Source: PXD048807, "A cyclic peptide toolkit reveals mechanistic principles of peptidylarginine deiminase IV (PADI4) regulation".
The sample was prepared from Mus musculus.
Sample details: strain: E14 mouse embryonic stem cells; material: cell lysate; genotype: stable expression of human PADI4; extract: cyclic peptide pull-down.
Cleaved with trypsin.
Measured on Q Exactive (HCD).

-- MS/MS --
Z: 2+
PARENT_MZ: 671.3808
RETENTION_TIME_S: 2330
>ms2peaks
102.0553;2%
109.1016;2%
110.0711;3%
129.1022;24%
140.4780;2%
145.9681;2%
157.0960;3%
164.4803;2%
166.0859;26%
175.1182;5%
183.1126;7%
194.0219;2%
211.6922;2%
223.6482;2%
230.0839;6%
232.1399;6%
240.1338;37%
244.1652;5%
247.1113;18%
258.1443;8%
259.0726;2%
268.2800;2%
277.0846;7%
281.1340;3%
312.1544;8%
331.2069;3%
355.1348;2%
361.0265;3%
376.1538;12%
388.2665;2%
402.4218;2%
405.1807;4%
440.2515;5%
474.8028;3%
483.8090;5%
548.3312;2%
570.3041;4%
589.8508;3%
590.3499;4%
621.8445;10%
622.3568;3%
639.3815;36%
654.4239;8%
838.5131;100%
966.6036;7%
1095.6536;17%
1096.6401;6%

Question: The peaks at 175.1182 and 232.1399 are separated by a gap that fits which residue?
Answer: A gap of 57.0217 fits glycine (G), residue mass 57.0215.

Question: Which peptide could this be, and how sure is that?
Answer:
- VM[+15.9949]EKPSPLLVGR (0.99)

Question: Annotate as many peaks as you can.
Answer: imm E 102.0553, internal VG-28 129.1022, internal VG 157.0960, y1 175.1182, b2-64 183.1126, y2 232.1399, internal EK-18 240.1338, b2 247.1113, internal EK 258.1443, internal M[+15.9949]E-18 259.0726, internal M[+15.9949]E 277.0846, b3-64 312.1544, y3 331.2069, b3 376.1538, internal M[+15.9949]EK 405.1807, b4-64 440.2515, y9-18^2 474.8028, y9^2 483.8090, y10^2 548.3312, y11-64^2 589.8508, y11-64^2 isotope 590.3499, y11^2 621.8445, precursor-64^2 639.3815, y6 654.4239, y8 838.5131, y9 966.6036, y10 1095.6536

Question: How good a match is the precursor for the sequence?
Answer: That is an error of -1.2 ppm, since the calculated m/z is 671.3816.

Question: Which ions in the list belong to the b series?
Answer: b2 and b3.

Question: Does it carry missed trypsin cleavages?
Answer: Zero missed sites.